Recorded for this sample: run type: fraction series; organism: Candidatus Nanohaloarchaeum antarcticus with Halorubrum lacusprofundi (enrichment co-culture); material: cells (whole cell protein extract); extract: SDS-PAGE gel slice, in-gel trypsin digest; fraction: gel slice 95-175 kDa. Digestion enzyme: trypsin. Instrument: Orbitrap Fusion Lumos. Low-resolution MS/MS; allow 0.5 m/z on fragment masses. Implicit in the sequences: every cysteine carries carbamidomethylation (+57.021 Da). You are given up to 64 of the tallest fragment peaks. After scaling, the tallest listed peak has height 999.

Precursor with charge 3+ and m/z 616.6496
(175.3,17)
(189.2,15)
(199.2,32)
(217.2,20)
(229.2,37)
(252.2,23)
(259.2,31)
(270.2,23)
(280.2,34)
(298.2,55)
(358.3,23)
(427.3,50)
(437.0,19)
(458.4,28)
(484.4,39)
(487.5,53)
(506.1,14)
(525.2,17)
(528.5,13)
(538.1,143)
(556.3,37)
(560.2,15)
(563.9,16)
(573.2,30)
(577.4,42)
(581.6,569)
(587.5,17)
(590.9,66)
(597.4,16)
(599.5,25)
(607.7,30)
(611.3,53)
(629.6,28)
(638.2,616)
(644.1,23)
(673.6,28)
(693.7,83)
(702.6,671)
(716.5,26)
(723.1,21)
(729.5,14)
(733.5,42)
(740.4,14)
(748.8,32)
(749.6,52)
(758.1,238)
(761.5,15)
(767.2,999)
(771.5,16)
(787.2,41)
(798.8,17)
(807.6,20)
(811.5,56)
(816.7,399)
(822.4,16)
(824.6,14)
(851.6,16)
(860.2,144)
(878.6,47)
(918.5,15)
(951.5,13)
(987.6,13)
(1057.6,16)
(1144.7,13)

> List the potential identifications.
ESVEELSTTREEIVAR
Match confidence: confident

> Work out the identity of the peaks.
ion	m/z
b_2-H2O	199.2
b_2	217.2
y_2-NH3	229.2
b_3-H2O	298.2
b_4-H2O	427.3
y_4	458.4
y_8(2+)	487.5
y_9(2+)	538.1
b_5-H2O	556.3
y_10(2+)	581.6
y_11(2+)	638.2
y_12-H2O(2+)	693.7
y_12(2+)	702.6
y_6	716.5
y_13-H2O(2+)	758.1
y_13(2+)	767.2
y_14(2+)	816.7
y_15(2+)	860.2